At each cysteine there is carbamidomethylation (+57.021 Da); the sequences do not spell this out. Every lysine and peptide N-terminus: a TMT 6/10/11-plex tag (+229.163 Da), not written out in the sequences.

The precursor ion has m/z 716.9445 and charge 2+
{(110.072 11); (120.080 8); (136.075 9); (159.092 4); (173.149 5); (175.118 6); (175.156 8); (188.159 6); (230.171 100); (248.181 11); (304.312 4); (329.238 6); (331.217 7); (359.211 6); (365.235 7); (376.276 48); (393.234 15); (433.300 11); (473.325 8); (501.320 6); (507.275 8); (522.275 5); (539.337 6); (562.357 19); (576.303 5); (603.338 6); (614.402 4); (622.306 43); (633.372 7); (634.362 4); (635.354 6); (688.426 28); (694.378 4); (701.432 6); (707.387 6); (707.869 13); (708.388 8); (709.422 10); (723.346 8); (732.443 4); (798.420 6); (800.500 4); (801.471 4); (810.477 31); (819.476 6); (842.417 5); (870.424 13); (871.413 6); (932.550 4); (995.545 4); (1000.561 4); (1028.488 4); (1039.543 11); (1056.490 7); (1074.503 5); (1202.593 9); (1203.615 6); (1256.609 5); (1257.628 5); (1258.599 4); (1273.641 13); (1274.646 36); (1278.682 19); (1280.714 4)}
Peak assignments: y1+ = 376.276, y2+ = 433.300, y4+ = 633.372, y5+ = 732.443, y6+ = 819.476, y7+ = 932.550, b1+ = 331.217, b3+ = 501.320, b4+ = 614.402, b5+ = 701.432, b6+ = 800.500, b8+ = 1000.561, y6-H2O+ = 801.471, a3+ = 473.325, tag ion = 230.171
Ranked matches:
#1 TGLLSVAEGK, probability 99%
Modifications: only the fixed ones | Elemental formula: C58[13C]8H115N13[15N]2O19 | Calculated monoisotopic mass: 1431.8703 Da | Precursor error: +2.9 ppm | Share of listed intensity explained: 32% | Bond coverage: 7 of 9 | Neutral mass: 1431.874 Da

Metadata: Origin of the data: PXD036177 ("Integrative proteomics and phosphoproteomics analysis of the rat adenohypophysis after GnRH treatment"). Sample source (organism): Rattus norvegicus. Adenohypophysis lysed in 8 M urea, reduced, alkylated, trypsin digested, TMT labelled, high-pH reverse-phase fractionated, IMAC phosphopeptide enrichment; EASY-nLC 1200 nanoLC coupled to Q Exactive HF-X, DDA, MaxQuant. Sample details: material: adenohypophysis; multiplexed conditions: negative control and GnRH (gonadorelin) treated. Digestion enzyme: trypsin. Fragmentation type: HCD.